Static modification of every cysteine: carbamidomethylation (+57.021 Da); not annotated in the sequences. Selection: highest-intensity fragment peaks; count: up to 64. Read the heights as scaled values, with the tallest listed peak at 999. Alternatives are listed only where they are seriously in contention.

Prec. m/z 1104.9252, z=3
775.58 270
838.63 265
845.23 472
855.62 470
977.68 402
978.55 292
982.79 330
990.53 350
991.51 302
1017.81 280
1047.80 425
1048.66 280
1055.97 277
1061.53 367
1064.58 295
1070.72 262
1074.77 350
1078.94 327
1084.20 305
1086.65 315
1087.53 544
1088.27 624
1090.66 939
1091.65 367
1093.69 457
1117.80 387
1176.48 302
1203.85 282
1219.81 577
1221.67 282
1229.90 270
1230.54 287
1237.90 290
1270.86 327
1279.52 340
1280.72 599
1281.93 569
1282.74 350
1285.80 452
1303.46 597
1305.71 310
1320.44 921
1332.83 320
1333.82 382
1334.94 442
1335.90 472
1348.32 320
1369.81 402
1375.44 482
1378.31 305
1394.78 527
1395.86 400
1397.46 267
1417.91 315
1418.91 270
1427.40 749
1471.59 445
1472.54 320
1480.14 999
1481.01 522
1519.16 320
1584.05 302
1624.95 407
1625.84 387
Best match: IQIPIGQLNLEIDQITENYDFFFSTLLK
Confidence in the match: strong, 90%
Molecular formula: C155H238N34O46 | Monoisotopic mass: 3311.7329 Da | Explained intensity: 36% | Bonds covered: 12 of 27 | Protein: 39S ribosomal protein L1, mitochondrial (A0A8W8MFF3) | Protein positions: 254-281 | Organism: Magallana gigas | Residues the ladder does not order: I1-I3, P4-N9, D13-I15, T16-E17, D20-F21, F23-L27
Annotated peaks: 838.63: y7-NH3, 845.23: b15^2, 855.62: y7, 977.68: b9, 978.55: b9+i, 1047.80: y17^2, 1090.66: b10, 1091.65: b10+i, 1117.80: y9, 1219.81: b11, 1229.90: b21^2, 1280.72: y10, 1303.46: b22^2, 1332.83: b12, 1394.78: y11, 1395.86: y11+i, 1480.14: y25^2, 1584.05: b27^2, 1624.95: y13, 1625.84: y13+i

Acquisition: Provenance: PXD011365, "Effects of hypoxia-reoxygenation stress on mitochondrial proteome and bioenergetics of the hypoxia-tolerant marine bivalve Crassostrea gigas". Taxonomy: Magallana gigas. The sample: material: gill mitochondria; extract: phosphoprotein-enriched mitochondrial proteins. Protein digestion was performed with trypsin. Fragment masses are of low resolution, good to about 0.5 m/z.